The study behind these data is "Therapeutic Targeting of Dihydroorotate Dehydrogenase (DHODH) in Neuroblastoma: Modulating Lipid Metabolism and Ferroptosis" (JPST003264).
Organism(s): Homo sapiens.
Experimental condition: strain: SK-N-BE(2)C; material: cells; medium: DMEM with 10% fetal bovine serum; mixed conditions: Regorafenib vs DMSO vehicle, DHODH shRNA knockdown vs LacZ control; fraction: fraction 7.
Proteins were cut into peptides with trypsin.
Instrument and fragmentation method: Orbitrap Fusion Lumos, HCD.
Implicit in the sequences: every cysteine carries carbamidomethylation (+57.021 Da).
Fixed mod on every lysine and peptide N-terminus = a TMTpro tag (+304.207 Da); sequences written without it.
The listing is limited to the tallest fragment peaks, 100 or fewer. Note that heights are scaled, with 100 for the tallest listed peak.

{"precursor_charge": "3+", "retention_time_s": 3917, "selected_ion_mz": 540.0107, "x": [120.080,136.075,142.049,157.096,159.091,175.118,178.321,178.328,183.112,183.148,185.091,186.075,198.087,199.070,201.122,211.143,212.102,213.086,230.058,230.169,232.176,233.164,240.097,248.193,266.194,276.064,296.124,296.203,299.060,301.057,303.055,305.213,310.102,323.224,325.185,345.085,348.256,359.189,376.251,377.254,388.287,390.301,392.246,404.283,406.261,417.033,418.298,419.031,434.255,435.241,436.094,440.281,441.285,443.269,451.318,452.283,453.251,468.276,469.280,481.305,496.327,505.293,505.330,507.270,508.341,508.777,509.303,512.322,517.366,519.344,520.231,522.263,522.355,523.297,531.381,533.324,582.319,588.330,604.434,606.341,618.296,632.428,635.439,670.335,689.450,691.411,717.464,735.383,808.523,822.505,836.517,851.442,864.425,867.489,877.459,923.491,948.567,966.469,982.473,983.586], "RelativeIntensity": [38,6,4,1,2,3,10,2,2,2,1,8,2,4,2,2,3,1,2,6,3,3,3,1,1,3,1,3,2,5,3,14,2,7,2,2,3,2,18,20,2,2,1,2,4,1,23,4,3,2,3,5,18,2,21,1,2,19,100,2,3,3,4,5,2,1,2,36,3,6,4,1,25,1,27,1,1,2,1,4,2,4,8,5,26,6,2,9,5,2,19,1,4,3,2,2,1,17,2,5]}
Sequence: TLLGFFLAK (99%)
Molecular formula: C67[13C]14H130N12[15N]4O17
Calculated monoisotopic mass: 1617.0151 Da
Share of listed intensity explained: 27%
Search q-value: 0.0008
Observed mass: 1617.010 Da
Order taken from the database: none
What each peak is: 120.080 -> immonium F, 305.213 -> tag ion, 406.261 -> b1, 451.318 -> y1, 505.330 -> y2-NH3, 519.344 -> b2, 522.355 -> y2, 604.434 -> a3, 632.428 -> b3, 635.439 -> y3, 689.450 -> b4, 808.523 -> a5, 836.517 -> b5, 983.586 -> b6